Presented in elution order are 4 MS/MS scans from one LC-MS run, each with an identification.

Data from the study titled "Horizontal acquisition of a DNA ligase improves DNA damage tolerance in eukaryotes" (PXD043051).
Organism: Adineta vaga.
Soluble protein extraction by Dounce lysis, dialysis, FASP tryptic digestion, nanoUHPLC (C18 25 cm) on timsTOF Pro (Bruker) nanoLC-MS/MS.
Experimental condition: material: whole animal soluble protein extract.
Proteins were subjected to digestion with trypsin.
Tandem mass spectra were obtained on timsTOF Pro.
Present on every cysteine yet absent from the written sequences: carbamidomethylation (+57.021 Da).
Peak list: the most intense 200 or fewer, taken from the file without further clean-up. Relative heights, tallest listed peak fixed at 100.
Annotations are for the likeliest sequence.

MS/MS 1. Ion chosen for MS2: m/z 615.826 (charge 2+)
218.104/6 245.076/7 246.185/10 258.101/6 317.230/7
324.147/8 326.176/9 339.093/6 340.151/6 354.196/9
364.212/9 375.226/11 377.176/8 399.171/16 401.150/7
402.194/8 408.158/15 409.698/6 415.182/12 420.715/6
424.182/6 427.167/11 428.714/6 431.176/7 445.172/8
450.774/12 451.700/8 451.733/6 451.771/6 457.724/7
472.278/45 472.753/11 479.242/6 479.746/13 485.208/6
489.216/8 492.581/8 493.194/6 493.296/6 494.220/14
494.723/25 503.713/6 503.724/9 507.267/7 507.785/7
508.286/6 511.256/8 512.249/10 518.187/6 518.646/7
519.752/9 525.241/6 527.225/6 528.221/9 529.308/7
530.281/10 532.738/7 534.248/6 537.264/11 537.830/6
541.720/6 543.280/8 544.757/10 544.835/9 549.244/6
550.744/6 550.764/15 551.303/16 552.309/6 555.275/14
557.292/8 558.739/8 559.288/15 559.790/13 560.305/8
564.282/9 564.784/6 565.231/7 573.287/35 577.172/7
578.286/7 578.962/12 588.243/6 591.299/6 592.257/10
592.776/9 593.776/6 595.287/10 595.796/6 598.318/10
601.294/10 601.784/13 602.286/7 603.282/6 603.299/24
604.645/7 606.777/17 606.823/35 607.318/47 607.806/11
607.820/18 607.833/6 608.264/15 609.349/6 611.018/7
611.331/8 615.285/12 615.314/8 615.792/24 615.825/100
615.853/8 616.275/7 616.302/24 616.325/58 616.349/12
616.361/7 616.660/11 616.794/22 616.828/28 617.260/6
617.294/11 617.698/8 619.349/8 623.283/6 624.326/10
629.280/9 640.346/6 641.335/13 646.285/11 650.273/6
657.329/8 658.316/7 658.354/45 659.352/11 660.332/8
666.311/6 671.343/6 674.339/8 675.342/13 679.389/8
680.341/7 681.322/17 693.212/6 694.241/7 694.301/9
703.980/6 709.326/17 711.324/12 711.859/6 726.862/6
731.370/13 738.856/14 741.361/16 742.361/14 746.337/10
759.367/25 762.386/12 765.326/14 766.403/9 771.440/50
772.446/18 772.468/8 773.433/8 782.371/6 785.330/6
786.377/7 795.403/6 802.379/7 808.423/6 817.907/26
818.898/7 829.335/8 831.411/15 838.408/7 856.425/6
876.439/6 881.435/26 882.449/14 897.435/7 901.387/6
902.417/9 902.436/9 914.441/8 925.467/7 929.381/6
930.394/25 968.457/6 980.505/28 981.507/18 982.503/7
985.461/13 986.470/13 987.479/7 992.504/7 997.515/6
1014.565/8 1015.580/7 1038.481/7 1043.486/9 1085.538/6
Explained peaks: 246.185 y2 +VK, 375.226 y3 +E, 472.278 y4 +P, 658.354 y5 +W, 771.440 y6 +I, 1014.565 y8 +DK, 507.785 y8++, 551.303 y9++ +S, 573.287 b5, 759.367 b6 +W, 856.425 b7 +P, 428.714 b7++, 985.461 b8 +E, 640.346 y5-H2O, 641.335 y5-NH3, 555.275 b5-H2O, 741.361 b6-H2O, 838.408 b7-H2O, 534.248 b9-NH3++, 731.370 a6, 606.823 p-H2O++, 607.318 p-NH3++, 615.825 p++, 512.249 WPEV internal, 508.286 y8++ isotope, 607.820 p-NH3++ isotope, 659.352 y5 isotope, 742.361 b6-H2O isotope, 772.446 y6 isotope, 986.470 b8 isotope, 987.479 b8 2nd isotope
Candidate peptides:
#1 ESDKIWPEVK - confident
Matched intensity: 28% | Backbone bonds with an ion: 7 of 9

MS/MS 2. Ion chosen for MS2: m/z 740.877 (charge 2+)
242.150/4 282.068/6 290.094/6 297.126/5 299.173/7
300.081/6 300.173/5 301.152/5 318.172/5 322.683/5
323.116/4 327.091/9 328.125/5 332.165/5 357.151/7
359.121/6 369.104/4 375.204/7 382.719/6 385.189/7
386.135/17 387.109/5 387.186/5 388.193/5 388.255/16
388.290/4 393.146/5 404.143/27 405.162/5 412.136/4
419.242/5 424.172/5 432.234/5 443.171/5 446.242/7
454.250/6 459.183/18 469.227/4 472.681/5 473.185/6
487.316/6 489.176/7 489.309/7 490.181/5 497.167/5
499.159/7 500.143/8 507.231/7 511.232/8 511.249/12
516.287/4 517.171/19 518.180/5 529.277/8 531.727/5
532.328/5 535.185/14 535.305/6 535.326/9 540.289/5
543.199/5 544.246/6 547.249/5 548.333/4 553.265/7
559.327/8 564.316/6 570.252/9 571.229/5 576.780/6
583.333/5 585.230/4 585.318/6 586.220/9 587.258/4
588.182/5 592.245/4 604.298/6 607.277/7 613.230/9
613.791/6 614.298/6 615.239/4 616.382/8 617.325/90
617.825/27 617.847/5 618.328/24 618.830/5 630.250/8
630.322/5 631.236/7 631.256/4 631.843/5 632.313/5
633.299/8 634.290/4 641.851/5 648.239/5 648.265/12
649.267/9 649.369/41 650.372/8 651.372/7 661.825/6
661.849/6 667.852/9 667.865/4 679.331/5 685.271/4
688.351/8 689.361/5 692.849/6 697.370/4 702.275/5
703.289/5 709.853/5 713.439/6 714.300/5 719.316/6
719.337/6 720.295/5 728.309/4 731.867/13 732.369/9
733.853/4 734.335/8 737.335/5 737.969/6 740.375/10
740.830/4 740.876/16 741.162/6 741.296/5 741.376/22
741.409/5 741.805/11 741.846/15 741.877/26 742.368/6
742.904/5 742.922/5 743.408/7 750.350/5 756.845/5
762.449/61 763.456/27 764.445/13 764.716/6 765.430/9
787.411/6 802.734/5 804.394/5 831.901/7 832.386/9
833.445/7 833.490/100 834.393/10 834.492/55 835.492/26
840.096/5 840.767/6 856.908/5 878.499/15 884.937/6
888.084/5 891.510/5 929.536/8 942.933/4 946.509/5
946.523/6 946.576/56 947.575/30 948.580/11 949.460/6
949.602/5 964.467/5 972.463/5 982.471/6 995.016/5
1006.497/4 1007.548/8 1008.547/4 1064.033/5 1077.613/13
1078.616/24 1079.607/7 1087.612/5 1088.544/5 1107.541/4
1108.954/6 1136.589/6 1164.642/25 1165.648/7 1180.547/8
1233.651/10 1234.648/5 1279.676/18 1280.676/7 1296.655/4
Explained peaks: 388.255 y3 +LQK, 535.326 y4 +F, 649.369 y5 +N, 762.449 y6 +L, 833.490 y7 +A, 946.576 y8 +L, 1077.613 y9 +M, 1164.642 y10 +S, 1279.676 y11 +D, 404.143 b4, 535.185 b5 +M, 648.265 b6 +L, 832.386 b8 +AL, 929.536 y8-NH3, 300.081 b3-NH3, 386.135 b4-H2O, 387.109 b4-NH3, 517.171 b5-H2O, 630.250 b6-H2O, 631.236 b6-NH3, 702.275 b7-NH3, 804.394 a8, 731.867 p-H2O++, 740.876 p++, 242.150 LQ internal, 299.173 ALN internal, 332.165 SML internal, 375.204 LNF internal, 446.242 ALNF internal, 518.180 b5-H2O isotope, 631.256 b6-H2O isotope, 649.267 b6 isotope, 650.372 y5 isotope, 651.372 y5 2nd isotope, 732.369 p-H2O++ isotope, 741.376 p++ isotope, 763.456 y6 isotope, 834.492 y7 isotope, 835.492 y7 2nd isotope, 947.575 y8 isotope, 948.580 y8 2nd isotope, 1165.648 y10 isotope, 1280.676 y11 isotope
Candidate peptides:
#1 NSDSMLALNFLQK - confident
Matched intensity: 41% | Backbone bonds with an ion: 9 of 12

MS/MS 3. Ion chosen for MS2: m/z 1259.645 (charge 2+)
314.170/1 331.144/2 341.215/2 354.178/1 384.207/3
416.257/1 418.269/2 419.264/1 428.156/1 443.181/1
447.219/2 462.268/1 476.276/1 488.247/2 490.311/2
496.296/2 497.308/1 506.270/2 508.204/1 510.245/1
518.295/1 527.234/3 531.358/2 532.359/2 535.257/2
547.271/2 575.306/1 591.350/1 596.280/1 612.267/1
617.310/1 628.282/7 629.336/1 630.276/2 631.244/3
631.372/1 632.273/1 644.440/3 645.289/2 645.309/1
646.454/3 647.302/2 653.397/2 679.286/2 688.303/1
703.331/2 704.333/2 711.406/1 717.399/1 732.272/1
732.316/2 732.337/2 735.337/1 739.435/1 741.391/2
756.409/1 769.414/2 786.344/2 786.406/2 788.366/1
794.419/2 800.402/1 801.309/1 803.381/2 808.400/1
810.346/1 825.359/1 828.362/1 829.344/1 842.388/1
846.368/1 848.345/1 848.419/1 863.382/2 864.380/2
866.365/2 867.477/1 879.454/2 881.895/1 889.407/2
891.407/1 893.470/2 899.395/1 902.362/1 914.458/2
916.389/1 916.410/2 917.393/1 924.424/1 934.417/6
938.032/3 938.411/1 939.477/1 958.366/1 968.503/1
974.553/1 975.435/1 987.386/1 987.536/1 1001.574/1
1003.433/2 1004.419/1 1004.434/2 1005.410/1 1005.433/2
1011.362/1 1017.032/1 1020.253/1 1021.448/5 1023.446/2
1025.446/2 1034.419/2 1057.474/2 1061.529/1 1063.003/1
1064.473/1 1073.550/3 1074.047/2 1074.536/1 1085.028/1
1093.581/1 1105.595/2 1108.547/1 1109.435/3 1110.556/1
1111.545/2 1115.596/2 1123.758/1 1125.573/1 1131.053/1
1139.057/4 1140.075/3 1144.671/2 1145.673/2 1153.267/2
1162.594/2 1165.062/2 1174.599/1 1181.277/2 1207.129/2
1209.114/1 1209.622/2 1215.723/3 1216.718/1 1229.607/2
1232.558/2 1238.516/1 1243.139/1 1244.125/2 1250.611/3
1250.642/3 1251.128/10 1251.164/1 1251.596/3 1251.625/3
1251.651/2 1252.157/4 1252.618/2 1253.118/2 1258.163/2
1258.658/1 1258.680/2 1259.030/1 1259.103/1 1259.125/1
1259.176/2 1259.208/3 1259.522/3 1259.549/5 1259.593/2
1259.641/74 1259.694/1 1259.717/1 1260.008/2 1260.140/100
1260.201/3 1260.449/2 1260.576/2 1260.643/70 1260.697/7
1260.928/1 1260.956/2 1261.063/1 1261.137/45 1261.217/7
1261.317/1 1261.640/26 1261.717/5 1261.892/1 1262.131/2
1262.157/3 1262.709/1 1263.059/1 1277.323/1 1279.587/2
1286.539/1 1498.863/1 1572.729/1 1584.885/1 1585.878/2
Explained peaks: 418.269 y4, 531.358 y5 +L, 644.440 y6 +L, 1144.671 y11, 1215.723 y12 +A, 1584.885 y16, 1073.550 y22++, 645.309 b6, 732.337 b7 +S, 863.382 b8 +M, 934.417 b9 +A, 1021.448 b10 +S, 1232.558 b12 +PN, 527.234 b5-NH3, 628.282 b6-NH3, 846.368 b8-NH3, 916.410 b9-H2O, 1003.433 b10-H2O, 1004.434 b10-NH3, 1286.539 b13-NH3, 617.310 a6, 1250.642 p-H2O++, 1251.128 p-NH3++, 331.144 CVA internal, 354.178 PNAA internal, 864.380 b8 isotope, 1005.433 b10-NH3 isotope, 1074.047 y22++ isotope, 1145.673 y11 isotope, 1216.718 y12 isotope, 1251.625 p-NH3++ isotope, 1585.878 y16 isotope
Candidate peptides:
#1 QLMNGTSMASPNAAGCVALLLSALK - confident
Matched intensity: 12% | Backbone bonds with an ion: 12 of 24

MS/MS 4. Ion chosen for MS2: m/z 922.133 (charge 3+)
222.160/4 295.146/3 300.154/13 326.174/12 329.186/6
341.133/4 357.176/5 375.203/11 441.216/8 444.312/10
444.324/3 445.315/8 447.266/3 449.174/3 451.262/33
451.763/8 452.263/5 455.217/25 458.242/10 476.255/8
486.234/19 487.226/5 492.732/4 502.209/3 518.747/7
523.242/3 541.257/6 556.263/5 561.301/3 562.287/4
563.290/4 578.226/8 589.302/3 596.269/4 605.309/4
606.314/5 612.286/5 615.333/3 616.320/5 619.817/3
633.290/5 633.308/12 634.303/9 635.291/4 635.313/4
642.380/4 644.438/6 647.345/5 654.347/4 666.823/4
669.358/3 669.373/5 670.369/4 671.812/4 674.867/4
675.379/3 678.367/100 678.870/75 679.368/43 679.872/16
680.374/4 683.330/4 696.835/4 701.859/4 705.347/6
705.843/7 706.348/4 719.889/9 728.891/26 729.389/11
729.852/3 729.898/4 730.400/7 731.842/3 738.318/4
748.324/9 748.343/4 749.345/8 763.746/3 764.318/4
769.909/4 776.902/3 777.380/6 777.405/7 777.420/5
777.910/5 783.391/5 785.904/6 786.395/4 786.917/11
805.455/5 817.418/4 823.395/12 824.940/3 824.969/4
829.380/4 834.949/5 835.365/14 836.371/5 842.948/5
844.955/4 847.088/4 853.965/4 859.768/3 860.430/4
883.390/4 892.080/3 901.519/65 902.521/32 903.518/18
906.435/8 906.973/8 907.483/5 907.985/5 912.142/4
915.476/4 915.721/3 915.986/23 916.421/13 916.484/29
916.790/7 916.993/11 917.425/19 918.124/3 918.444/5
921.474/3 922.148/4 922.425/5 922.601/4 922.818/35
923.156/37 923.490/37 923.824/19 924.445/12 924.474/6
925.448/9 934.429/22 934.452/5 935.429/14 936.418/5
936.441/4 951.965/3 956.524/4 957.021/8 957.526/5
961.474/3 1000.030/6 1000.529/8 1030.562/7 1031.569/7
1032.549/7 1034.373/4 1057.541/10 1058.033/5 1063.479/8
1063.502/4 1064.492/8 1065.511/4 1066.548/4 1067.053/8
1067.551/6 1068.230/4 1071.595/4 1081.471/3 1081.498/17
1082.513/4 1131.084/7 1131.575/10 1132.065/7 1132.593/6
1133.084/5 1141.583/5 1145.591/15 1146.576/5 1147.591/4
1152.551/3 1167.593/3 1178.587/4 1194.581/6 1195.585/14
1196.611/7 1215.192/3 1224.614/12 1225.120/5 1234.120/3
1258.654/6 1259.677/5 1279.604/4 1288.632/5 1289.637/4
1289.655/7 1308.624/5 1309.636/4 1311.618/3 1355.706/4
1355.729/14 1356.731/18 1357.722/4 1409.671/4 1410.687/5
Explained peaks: 444.312 y4, 644.438 y6 +TV, 901.519 y8 +PC, 451.262 y8++, 1030.562 y9 +E, 1145.591 y10 +D, 1258.654 y11 +L, 1355.729 y12 +P, 678.367 y12++, 728.891 y13++ +T, 785.904 y14++ +N, 1081.498 b9, 1194.581 b10 +I, 1308.624 b11 +N, 1409.671 b12 +T, 669.358 y12-H2O++, 719.889 y13-H2O++, 776.902 y14-H2O++, 777.405 y14-NH3++, 502.209 b4-H2O, 1063.479 b9-H2O, 455.217 PLDE internal, 578.226 EWFD internal, 451.763 y8++ isotope, 452.263 y8++ 2nd isotope, 678.870 y12++ isotope, 679.368 y12++ 2nd isotope, 679.872 y12++ 3rd isotope, 729.389 y13++ isotope, 777.910 y14-NH3++ isotope, 902.521 y8 isotope, 903.518 y8 2nd isotope, 1031.569 y9 isotope, 1064.492 b9-H2O isotope, 1309.636 b11 isotope, 1356.731 y12 isotope
Candidate peptides:
#1 GFEWFDSVLINTPLDEPCTVALIK - probable
Matched intensity: 37% | Backbone bonds with an ion: 10 of 23 | Source protein: ATP-grasp domain-containing protein (EDS130_LOCUS18536, A0A815RXH7) | Residues: 426-449